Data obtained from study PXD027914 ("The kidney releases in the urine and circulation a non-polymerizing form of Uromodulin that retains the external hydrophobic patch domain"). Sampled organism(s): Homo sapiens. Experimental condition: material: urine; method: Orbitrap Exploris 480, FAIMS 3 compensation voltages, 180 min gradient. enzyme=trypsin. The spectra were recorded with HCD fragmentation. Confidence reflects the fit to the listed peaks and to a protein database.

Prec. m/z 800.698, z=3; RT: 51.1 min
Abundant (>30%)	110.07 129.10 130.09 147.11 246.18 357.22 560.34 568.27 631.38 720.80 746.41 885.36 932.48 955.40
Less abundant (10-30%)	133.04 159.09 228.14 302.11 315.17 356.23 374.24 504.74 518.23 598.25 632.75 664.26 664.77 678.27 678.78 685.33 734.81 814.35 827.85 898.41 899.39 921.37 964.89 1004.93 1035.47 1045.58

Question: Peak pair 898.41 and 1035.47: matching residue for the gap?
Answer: A residue mass of 137.06, that of histidine (H), matches the observed gap of 137.06.

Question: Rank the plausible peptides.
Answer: KAC(+57.02)AHWSGHC(+57.02)C(+57.02)LWDASVQVK
Probability correct: 0.99

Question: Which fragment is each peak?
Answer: y1 at 147.11; y2 at 246.18; y3 at 374.24; y5 at 560.34; y6 at 631.38; y7 at 746.41; y8 at 932.48; y9 at 1045.58; b5 at 568.27; b8 at 898.41; b9 at 1035.47; b9++ at 518.23; b10++ at 598.25; b11++ at 678.27; b12++ at 734.81; b13++ at 827.85; b14++ at 885.36; y1-H2O at 129.10; y1-NH3 at 130.09; y3-H2O at 356.23; y3-NH3 at 357.22; b16-H2O++ at 955.40; b17-H2O++ at 1004.93; internal VQ at 228.14; internal SVQ at 315.17; imm. H at 110.07; imm. C(cam) at 133.04; imm. W at 159.09; b11++ iso1 at 678.78

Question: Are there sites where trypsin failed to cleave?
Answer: 1 missed, following K1.